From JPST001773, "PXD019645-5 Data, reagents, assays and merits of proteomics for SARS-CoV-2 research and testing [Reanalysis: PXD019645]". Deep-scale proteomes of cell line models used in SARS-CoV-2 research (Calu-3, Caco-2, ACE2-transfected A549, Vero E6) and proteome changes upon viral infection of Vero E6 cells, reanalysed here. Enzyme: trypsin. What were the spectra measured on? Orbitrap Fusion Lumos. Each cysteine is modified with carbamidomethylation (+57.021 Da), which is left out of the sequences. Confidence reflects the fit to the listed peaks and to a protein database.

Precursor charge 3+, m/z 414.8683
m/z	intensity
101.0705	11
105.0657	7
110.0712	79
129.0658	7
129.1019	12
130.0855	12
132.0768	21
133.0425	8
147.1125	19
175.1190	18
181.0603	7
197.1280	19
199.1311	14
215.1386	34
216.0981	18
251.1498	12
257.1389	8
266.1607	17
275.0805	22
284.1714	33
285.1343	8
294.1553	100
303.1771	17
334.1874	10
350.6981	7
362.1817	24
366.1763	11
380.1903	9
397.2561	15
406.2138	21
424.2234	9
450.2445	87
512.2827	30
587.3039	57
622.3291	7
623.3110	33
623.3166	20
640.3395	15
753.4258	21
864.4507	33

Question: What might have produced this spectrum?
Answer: NCSQLQDLHK, 99%

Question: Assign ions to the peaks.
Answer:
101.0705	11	Q immonium
105.0657	7	?
110.0712	79	H immonium
129.0658	7	?
129.1019	12	y1-H2O
130.0855	12	y1-NH3
132.0768	21	?
133.0425	8	C(cam) immonium
147.1125	19	y1
175.1190	18	?
181.0603	7	?
197.1280	19	?
199.1311	14	y3++
215.1386	34	?
216.0981	18	?
251.1498	12	?
257.1389	8	?
266.1607	17	y2-H2O
275.0805	22	b2
284.1714	33	y2
285.1343	8	?
294.1553	100	?
303.1771	17	?
334.1874	10	?
350.6981	7	?
362.1817	24	?
366.1763	11	internal DLH
380.1903	9	?
397.2561	15	y3
406.2138	21	?
424.2234	9	?
450.2445	87	?
512.2827	30	y4
587.3039	57	?
622.3291	7	y5-H2O
623.3110	33	?
623.3166	20	y5-NH3
640.3395	15	y5
753.4258	21	y6
864.4507	33	y7-NH3

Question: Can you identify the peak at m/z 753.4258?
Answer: Peak m/z 753.4258 -> y6: the last 6 residues (LQDLHK), charge 1+.